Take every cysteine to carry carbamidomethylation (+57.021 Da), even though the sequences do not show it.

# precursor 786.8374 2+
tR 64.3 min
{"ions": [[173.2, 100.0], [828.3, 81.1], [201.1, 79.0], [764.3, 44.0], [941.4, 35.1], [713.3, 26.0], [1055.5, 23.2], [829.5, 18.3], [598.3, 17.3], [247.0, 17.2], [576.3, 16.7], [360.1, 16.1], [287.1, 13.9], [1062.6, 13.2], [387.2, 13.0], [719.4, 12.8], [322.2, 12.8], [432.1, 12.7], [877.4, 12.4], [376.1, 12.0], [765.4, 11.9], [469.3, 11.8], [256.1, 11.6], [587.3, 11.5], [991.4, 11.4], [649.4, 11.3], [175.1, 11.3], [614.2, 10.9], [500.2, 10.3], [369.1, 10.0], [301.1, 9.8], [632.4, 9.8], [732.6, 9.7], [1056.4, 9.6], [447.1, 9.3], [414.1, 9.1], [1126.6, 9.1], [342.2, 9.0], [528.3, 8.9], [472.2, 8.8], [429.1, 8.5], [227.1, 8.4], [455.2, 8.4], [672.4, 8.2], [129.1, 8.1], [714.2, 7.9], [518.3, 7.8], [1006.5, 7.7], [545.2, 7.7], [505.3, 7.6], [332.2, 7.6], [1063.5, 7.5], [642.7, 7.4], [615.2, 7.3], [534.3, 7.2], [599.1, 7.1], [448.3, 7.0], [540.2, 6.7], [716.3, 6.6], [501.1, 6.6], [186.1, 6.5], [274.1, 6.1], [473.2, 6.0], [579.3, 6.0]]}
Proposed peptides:
1) SLMDANIDDEM(+15.99)FR (99%)
Precursor mass error: +0.4 ppm
Order not shown by the fragments: S1-L2
What each peak is: y1 +R 175.1, y2 +F 322.2, y3 +M(+15.99) 469.3, y4 +E 598.3, y5 +D 713.3, y6 +D 828.3, y7 +I 941.4, y8 +N 1055.5, y8²⁺ 528.3, y9 +A 1126.6, b2 +SL 201.1, b3 +M 332.2, b4 +D 447.1, b5 +A 518.3, b4-H2O 429.1, b5-H2O 500.2, b6-H2O 614.2, a2 173.2, y4 M+1 599.1, y5 M+1 714.2, y6 M+1 829.5, y8 M+1 1056.4

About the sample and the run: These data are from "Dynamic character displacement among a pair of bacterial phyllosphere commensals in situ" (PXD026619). Species in the dataset: Rhizobium sp. Leaf68 and Sphingomonas sp. Leaf257. Digested with trypsin. For these measurements the instrument was Orbitrap Fusion and fragmentation was done by HCD. Fragment masses are of low resolution, good to about 0.5 m/z.